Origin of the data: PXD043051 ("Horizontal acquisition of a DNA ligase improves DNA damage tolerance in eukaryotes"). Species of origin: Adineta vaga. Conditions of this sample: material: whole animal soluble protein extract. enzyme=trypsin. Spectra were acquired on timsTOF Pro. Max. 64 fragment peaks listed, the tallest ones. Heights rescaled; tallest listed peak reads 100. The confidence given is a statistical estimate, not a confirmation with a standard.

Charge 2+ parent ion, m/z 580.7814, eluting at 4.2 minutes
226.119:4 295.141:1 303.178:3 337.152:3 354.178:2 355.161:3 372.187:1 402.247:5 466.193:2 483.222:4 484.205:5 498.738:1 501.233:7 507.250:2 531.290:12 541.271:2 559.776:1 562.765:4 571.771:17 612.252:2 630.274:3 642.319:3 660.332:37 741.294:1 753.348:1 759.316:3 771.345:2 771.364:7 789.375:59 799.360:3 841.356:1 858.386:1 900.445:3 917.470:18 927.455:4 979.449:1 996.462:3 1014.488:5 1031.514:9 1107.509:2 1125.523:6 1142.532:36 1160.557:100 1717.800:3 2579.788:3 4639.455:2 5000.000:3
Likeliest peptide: [+42.0106]-SNKEEEVQR
P(correct): 99%
Formula: C46H77N15O20
Calculated mass: 1159.5469 Da
Explained intensity: 77%
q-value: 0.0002
Observed mass: 1159.548 Da
Residues the ladder does not order: Q8-R9
Peak assignments:
303.178	y2
354.178	b3-H2O
355.161	b3-NH3
372.187	b3
402.247	y3
483.222	b4-H2O
484.205	b4-NH3
501.233	b4
507.250	y8-H2O 2+
531.290	y4
571.771	precursor-H2O 2+
630.274	b5
642.319	y5-H2O
660.332	y5
759.316	b6
771.364	y6-H2O
789.375	y6
841.356	b7-NH3
858.386	b7
900.445	y7-NH3
917.470	y7
1014.488	y8-NH3
1031.514	y8
1160.557	precursor